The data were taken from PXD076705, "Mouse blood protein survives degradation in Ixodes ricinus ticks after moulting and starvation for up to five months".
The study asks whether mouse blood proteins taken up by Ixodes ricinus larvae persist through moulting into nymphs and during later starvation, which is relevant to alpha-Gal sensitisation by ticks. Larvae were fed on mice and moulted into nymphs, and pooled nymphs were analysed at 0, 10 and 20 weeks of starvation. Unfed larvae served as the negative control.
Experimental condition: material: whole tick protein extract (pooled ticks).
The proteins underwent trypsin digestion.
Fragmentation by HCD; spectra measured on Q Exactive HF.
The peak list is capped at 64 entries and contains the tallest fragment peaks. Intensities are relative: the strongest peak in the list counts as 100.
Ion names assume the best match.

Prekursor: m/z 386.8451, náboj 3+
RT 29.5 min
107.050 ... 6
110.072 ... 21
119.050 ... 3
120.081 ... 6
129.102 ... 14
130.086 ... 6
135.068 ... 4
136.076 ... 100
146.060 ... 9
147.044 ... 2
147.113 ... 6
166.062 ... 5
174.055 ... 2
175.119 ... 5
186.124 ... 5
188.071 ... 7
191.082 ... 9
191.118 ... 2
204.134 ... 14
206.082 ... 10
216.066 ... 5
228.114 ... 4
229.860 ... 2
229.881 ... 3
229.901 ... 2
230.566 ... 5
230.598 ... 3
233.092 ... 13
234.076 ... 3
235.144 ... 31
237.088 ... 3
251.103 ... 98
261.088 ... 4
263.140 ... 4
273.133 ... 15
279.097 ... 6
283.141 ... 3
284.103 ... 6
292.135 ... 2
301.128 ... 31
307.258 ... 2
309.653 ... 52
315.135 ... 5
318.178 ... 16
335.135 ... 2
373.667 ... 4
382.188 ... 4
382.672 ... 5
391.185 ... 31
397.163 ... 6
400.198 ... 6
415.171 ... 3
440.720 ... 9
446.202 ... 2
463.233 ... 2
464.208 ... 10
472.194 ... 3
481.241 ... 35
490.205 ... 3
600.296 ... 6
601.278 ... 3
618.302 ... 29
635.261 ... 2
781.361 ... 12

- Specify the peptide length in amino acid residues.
  9 residues long.

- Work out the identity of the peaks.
  147.113 [y1]; 204.134 [y2]; 318.178 [y3]; 481.241 [y4]; 618.302 [y5]; 309.653 [y5^2+]; 781.361 [y6]; 391.185 [y6^2+]; 440.720 [y7^2+]; 279.097 [b2]; 129.102 [y1-H2O]; 130.086 [y1-NH3]; 186.124 [y2-H2O]; 463.233 [y4-H2O]; 601.278 [y5-NH3]; 382.672 [y6-NH3^2+]; 261.088 [b2-H2O]; 251.103 [a2]; 235.144 [internal-YV-CO]; 263.140 [internal-YV]; 273.133 [internal-YH-CO]; 301.128 [internal-YH]; 335.135 [internal-YNG]; 400.198 [internal-VYH]; 415.171 [internal-HYN]; 472.194 [internal-HYNG]; 110.072 [imm H]; 136.076 [imm Y]

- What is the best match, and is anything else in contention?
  {"DYVYHYNGK": "99%"}

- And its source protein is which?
  Putative vitellogenin (A0A6B0VFW3), residues 23 to 31; number of other genes with the same peptide: 7.

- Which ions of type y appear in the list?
  y1, y2, y3, y4, y5, y6 and y7.

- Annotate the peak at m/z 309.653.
  Ion: y5^2+. m/z: 309.653. Corresponds to the last 5 residues (HYNGK), charge 2+.

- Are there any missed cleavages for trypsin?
  No missed cleavages.